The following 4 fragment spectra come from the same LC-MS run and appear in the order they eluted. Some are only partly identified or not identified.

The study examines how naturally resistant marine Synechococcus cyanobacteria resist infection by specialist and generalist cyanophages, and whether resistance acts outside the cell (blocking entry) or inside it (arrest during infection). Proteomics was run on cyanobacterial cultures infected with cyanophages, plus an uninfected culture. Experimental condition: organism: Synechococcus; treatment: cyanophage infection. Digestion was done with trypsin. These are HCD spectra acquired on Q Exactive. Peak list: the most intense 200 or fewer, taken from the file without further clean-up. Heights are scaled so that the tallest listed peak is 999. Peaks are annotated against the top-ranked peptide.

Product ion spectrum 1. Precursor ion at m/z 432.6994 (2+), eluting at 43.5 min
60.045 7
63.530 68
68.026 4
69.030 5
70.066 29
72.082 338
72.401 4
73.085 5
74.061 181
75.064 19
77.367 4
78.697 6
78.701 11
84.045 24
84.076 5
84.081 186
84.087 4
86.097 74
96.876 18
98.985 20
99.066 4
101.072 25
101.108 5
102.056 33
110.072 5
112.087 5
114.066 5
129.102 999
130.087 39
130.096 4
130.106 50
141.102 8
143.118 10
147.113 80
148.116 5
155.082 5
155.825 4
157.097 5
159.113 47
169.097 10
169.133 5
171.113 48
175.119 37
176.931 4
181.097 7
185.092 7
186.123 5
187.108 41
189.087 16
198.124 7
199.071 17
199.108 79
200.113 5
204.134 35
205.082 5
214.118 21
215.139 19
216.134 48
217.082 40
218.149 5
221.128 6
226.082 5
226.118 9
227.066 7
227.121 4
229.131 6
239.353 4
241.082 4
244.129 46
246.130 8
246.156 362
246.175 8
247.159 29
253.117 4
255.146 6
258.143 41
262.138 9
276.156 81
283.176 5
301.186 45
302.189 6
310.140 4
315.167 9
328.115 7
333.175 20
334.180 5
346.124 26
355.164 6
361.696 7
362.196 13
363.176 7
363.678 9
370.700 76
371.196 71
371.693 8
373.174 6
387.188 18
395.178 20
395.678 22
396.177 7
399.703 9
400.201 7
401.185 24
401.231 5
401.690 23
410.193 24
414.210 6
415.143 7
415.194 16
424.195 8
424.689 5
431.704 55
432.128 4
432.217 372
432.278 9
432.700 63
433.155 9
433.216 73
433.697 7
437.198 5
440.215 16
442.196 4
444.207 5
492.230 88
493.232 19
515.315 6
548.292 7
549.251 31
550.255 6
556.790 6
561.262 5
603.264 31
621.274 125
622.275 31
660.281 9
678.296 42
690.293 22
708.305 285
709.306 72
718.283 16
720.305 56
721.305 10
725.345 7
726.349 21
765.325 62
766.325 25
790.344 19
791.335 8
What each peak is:
147.113	y1
276.156	y2
492.230	y4
621.274	y5
708.305	y6
157.097	b1
244.129	b2
373.174	b3
718.283	b6
130.087	y1-NH3
258.143	y2-H2O
387.188	y3-H2O
603.264	y5-H2O
690.293	y6-H2O
226.118	b2-H2O
355.164	b3-H2O
442.196	b4-H2O
129.102	a1
216.134	a2
432.700	p^2
189.087	int(SE-CO)
199.071	int(SE-H2O)
217.082	int(SE)
328.115	int(ESE-H2O)
346.124	int(ESE)
433.155	int(SESE)
60.045	imm S
72.082	imm V
84.045	imm E-H2O
84.081	imm K-NH3
101.108	imm K
102.056	imm E
73.085	imm V isotope
130.106	a1 isotope
148.116	y1 isotope
493.232	y4 isotope
622.275	y5 isotope
709.306	y6 isotope
Best match: [Carbamidomethyl]-VSESEEK
Match confidence: 0.70

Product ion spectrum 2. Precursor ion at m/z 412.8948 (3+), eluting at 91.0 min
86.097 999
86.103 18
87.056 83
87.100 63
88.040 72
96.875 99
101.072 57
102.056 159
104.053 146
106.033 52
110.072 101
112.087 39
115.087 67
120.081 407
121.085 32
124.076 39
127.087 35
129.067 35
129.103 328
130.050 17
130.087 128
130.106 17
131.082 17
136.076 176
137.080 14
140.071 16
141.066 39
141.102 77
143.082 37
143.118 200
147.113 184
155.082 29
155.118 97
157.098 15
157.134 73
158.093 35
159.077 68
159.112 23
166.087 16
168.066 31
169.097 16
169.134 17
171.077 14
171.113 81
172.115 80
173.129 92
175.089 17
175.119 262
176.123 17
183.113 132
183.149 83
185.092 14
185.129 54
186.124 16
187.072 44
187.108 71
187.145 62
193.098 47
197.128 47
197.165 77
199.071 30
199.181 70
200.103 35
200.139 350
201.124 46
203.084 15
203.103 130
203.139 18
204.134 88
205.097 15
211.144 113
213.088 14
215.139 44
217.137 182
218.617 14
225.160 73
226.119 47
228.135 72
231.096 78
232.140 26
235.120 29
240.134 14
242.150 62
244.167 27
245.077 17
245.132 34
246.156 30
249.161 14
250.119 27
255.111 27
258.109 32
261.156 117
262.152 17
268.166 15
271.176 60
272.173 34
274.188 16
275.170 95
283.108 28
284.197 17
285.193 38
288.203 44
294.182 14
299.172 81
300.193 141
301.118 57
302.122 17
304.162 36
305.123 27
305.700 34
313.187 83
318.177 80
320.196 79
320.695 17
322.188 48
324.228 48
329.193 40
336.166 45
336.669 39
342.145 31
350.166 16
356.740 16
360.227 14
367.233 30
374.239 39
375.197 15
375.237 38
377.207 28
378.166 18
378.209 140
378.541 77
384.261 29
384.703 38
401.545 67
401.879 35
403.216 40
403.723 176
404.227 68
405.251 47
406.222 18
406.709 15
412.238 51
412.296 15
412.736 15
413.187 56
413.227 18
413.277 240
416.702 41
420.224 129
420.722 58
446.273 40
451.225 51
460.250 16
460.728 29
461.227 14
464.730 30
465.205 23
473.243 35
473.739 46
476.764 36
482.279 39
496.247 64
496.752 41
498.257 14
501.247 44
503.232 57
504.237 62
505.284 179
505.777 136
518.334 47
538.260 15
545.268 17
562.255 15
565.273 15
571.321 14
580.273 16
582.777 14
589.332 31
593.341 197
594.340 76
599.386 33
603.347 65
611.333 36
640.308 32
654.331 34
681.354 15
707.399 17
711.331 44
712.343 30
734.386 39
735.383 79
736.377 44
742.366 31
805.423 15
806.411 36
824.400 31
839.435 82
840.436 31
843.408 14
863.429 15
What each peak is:
147.113	y1
204.134	y2
275.170	y3
384.703	y7^2
839.435	y8
420.224	y8^2
476.764	y9^2
318.177	y9^3
228.135	b2
734.386	b7
129.103	y1-H2O
130.087	y1-NH3
186.124	y2-H2O
187.108	y2-NH3
473.243	b9-NH3^2
87.056	a1
200.139	a2
242.150	int(GIA)
284.197	int(IGI)
313.187	int(GIAA)
86.097	imm L/I
88.040	imm D
110.072	imm H
87.100	imm L/I isotope
130.106	y1-H2O isotope
420.722	y8^2 isotope
840.436	y8 isotope
Best match: NIGIAAH[Carbamidomethyl]IDAGK
Match confidence: 0.60
Other contenders: NIGIAAHID[Carbamidomethyl]AGK, 0.10
Localization is not certain.

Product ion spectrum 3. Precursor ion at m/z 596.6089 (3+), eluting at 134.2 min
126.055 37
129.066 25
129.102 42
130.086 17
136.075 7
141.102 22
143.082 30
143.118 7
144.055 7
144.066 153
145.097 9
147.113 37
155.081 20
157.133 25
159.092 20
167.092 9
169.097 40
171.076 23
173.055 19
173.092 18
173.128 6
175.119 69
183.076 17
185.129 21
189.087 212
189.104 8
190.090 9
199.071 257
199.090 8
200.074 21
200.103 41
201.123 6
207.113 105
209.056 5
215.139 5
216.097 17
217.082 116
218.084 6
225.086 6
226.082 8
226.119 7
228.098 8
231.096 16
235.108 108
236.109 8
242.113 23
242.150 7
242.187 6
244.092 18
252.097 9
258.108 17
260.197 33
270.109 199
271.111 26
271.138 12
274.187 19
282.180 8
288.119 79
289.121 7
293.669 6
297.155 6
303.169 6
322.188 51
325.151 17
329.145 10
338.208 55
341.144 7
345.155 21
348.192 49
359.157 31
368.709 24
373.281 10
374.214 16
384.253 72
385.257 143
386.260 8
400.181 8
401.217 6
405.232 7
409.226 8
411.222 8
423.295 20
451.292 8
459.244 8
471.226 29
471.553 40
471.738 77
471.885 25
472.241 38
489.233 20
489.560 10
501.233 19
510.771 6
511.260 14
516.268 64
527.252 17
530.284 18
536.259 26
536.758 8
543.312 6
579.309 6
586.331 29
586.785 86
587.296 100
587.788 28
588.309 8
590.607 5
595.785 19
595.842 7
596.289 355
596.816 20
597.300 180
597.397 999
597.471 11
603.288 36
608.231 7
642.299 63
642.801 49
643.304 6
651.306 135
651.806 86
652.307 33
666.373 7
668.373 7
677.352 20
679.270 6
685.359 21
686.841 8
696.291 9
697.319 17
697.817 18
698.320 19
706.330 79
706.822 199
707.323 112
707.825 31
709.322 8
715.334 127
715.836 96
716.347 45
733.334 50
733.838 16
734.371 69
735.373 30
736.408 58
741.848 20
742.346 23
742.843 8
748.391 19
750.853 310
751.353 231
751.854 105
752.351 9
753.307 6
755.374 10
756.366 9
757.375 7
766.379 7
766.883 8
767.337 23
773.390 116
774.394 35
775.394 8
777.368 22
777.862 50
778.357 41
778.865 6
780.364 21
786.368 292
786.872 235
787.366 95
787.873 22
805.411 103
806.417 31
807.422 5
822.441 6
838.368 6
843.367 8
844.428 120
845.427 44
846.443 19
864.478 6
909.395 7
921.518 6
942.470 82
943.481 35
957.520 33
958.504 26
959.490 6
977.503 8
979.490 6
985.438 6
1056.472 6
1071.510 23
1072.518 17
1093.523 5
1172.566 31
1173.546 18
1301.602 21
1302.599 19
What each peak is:
175.119	y1
322.188	y2
516.268	y3
734.371	y5
805.411	y6
942.470	y7
471.738	y7^2
1071.510	y8
536.259	y8^2
1172.566	y9
586.785	y9^2
1301.602	y10
651.306	y10^2
715.334	y11^2
750.853	y12^2
786.368	y13^2
217.082	b2
288.119	b3
359.157	b4
527.252	y8-H2O^2
642.299	y10-H2O^2
706.330	y11-H2O^2
706.822	y11-NH3^2
741.848	y12-H2O^2
742.346	y12-NH3^2
777.368	y13-H2O^2
777.862	y13-NH3^2
199.071	b2-H2O
270.109	b3-H2O
341.144	b4-H2O
189.087	a2
590.607	p-H2O^3
143.082	int(AA)
145.097	int(TA-CO)
155.081	int(TA-H2O)
173.092	int(TA)
200.103	int(AQ)
231.096	int(ET)
258.108	int(QE)
271.138	int(AAQ)
329.145	int(AQE)
400.181	int(AAQE)
190.090	a2 isotope
200.074	b2-H2O isotope
218.084	b2 isotope
271.111	b3-H2O isotope
289.121	b3 isotope
472.241	y7^2 isotope
536.758	y8^2 isotope
642.801	y10-H2O^2 isotope
643.304	y10-H2O^2 2nd isotope
651.806	y10^2 isotope
652.307	y10^2 2nd isotope
707.323	y11-NH3^2 isotope
707.825	y11-NH3^2 2nd isotope
715.836	y11^2 isotope
735.373	y5 isotope
742.843	y12-NH3^2 isotope
751.353	y12^2 isotope
751.854	y12^2 2nd isotope
752.351	y12^2 3rd isotope
778.357	y13-NH3^2 isotope
778.865	y13-NH3^2 2nd isotope
786.872	y13^2 isotope
806.417	y6 isotope
807.422	y6 2nd isotope
943.481	y7 isotope
1072.518	y8 isotope
1302.599	y10 isotope
Best match: DTAAQETEHAFAH[Carbamidomethyl]FR
Match confidence: 0.75

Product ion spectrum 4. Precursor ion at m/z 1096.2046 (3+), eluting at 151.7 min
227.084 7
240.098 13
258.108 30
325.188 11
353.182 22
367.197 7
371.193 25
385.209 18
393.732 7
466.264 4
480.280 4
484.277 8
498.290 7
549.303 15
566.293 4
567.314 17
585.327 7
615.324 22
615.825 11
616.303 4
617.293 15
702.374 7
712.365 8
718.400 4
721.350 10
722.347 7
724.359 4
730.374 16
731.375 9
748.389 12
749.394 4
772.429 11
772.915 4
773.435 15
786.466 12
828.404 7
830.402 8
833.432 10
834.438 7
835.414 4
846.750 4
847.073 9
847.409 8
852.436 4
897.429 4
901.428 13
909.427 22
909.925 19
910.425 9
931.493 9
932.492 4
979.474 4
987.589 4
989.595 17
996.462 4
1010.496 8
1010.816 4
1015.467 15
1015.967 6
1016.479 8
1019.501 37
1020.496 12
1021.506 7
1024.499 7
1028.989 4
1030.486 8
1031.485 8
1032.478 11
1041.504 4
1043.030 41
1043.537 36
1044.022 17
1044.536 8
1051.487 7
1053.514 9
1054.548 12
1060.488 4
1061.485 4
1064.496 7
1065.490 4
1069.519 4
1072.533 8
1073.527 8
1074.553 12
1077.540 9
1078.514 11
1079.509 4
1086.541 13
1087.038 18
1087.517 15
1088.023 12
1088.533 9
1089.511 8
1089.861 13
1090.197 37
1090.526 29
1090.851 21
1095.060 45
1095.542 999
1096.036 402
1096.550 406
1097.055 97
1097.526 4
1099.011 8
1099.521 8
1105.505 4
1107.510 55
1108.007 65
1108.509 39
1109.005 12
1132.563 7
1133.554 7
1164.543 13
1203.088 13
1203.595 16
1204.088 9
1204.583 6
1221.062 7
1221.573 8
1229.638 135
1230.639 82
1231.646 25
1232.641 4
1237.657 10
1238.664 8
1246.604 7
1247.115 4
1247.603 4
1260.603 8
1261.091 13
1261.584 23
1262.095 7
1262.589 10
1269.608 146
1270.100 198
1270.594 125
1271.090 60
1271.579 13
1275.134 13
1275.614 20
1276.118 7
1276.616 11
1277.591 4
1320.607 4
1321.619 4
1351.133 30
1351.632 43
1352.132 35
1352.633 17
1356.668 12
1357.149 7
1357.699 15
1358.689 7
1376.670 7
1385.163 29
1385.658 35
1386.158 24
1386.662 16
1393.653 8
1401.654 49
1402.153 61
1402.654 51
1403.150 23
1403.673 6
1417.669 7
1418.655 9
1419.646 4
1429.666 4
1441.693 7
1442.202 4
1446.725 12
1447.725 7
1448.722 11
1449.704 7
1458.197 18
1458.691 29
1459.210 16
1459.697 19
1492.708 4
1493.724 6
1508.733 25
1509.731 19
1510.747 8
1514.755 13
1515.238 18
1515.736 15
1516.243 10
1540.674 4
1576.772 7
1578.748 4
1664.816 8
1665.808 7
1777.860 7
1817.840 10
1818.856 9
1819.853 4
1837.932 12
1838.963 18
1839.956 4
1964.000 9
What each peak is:
786.466	y6
393.732	y6^2
566.293	y9^2
1246.604	y10
1817.840	y15
909.427	y15^2
1015.467	y17^2
1107.510	y19^2
1221.062	y21^2
1269.608	y22^2
1351.133	y23^2
1401.654	y24^2
1458.197	y25^2
258.108	b2
371.193	b3
484.277	b4
585.327	b5
748.389	b6
1260.603	y22-H2O^2
1261.091	y22-NH3^2
240.098	b2-H2O
353.182	b3-H2O
466.264	b4-H2O
567.314	b5-H2O
730.374	b6-H2O
1054.548	b9-H2O
1089.861	p-H2O^3
1090.197	p-NH3^3
325.188	int(PNL)
731.375	b6-H2O isotope
749.394	b6 isotope
909.925	y15^2 isotope
910.425	y15^2 2nd isotope
1015.967	y17^2 isotope
1090.526	p-NH3^3 isotope
1090.851	p-NH3^3 2nd isotope
1108.007	y19^2 isotope
1108.509	y19^2 2nd isotope
1109.005	y19^2 3rd isotope
1221.573	y21^2 isotope
1247.603	y10 isotope
1261.584	y22-NH3^2 isotope
1262.095	y22-NH3^2 2nd isotope
1262.589	y22-NH3^2 3rd isotope
1270.100	y22^2 isotope
1270.594	y22^2 2nd isotope
1271.090	y22^2 3rd isotope
1351.632	y23^2 isotope
1352.132	y23^2 2nd isotope
1352.633	y23^2 3rd isotope
1402.153	y24^2 isotope
1402.654	y24^2 2nd isotope
1403.150	y24^2 3rd isotope
1458.691	y25^2 isotope
1818.856	y15 isotope
1819.853	y15 2nd isotope
Best match: EQLLTYPNLPSPDC[Carbamidomethyl]PEGKDETDNVELRR selected as M+1
Match confidence: 0.90
Mods: carbamidomethylation on C14
Bonds covered: 12 of 27